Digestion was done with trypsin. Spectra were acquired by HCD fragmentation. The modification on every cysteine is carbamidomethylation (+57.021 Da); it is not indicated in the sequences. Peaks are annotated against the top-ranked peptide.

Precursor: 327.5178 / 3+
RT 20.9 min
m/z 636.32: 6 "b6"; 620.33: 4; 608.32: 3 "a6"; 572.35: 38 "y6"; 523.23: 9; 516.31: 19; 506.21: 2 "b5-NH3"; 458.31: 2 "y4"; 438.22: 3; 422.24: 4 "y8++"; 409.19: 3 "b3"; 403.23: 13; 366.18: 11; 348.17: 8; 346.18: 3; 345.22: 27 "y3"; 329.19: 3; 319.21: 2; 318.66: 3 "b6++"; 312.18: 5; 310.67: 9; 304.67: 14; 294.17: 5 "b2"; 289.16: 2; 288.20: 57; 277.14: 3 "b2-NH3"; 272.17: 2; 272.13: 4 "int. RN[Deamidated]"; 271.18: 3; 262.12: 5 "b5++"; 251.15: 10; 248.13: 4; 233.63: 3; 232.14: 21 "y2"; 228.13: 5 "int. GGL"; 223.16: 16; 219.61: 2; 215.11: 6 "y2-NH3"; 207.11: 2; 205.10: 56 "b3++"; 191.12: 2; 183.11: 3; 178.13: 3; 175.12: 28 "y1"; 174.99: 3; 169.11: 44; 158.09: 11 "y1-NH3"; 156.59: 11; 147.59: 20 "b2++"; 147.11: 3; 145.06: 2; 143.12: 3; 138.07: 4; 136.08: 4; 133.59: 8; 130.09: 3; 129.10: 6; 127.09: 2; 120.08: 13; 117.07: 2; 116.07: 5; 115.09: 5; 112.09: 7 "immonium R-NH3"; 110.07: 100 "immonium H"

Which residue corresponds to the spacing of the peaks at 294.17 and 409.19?
With a residue mass of 115.03, asparagine (N) with deamidation matches the gap of 115.02.

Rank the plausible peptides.
HRN[Deamidated]GGLLGR
Confidence in the match: 0.99

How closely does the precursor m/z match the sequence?
Expected m/z 327.5177; deviation +0.4 ppm.

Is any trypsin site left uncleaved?
1, after R2.